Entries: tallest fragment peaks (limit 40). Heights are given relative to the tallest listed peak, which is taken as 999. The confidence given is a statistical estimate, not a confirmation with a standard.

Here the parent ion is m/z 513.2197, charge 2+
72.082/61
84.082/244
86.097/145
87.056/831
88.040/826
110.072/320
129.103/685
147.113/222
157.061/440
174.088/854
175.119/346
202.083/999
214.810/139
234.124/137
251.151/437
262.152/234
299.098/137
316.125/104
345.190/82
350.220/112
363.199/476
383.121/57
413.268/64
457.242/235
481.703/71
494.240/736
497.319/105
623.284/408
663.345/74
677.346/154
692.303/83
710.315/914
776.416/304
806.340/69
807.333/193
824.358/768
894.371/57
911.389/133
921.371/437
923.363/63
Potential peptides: {"NSNSEMTSR": "confident, 99%"}
Calculated mass: 1024.4244 Da
Explained intensity: 58%
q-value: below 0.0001
Protein match: E3 SUMO-protein ligase RanBP2 (Ranbp2, Q9ERU9)
Residues: 2393-2401
Order taken from the database: none
Explained peaks:
a1 87.056
a2 174.088
y1 175.119
b2 202.083
y2 262.152
b3-NH3 299.098
b3 316.125
y3-H2O 345.190
y3 363.199
y4 494.240
y5 623.284
y6-H2O 692.303
y6 710.315
y7-H2O 806.340
y7-NH3 807.333
y7 824.358
y8-NH3 894.371
y8 911.389

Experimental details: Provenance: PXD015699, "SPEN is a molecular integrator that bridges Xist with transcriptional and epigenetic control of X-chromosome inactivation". Derived from Mus musculus. Sample details: material: nuclear extract; extract: GFP-trap immunoprecipitate. For digestion, trypsin was used. The mass spectrometer used was Q Exactive HF-X, with HCD as the fragmentation method.